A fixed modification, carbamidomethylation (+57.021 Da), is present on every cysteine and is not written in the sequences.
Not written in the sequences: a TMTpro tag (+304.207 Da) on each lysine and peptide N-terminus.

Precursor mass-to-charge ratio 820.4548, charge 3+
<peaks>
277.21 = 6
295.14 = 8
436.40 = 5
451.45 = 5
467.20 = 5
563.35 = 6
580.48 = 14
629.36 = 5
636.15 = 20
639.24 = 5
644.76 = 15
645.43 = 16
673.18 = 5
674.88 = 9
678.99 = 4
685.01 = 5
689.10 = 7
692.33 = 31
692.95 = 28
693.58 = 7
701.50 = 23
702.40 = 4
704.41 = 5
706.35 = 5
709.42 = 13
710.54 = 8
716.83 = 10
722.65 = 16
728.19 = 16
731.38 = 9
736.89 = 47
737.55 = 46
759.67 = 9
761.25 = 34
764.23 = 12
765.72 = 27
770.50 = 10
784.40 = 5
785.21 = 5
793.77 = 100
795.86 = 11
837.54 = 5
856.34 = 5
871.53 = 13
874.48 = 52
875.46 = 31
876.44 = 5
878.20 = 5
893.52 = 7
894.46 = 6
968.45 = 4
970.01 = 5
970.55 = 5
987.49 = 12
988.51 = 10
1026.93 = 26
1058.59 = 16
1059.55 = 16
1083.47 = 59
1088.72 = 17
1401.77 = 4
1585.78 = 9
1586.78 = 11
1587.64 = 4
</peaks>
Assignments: 295.14 [y2 +EF] | 706.35 [y6] | 987.49 [y9 +LPA] | 1058.59 [y10 +A] | 629.36 [b4] | 1059.55 [b9] | 644.76 [b11++ +QT] | 1401.77 [b12 +I] | 701.50 [b12++] | 736.89 [b13++ +A] | 793.77 [b14++ +L] | 970.01 [b18++] | 1026.93 [b19++ +L] | 1083.47 [b20++ +I] | 277.21 [y2-H2O] | 692.33 [b12-H2O++] | 874.48 [y8 or b7] | 1585.78 [y15 or b14]
Best hit: GPGLGSTQGQTIALPAQGLIEF
How sure: 90%
Modified residues: only the fixed ones
Chemical formula: C104[13C]7H180N26[15N]2O34
Precursor error: +1.4 ppm
Cleavages seen: 10 of 21
Source protein: Transcriptional activator protein Pur-alpha (Pura, P42669)
Species: Mus musculus
Specificity: one end was not made by the enzyme
Order taken from the database: G1-L4, G5-G9, Q10-T11, P15-A16, Q17-G18, E21-F22

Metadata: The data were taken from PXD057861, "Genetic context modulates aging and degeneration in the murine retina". The sample is from Mus musculus. Sample conditions: material: retina; mixed conditions: nine mouse strains at 4, 12 and 18 months, both sexes, plus pooled carrier channel. Proteins were cut into peptides with trypsin. Which instrument and fragmentation? Orbitrap Eclipse and CID. Fragment m/z values are accurate only to about 0.5.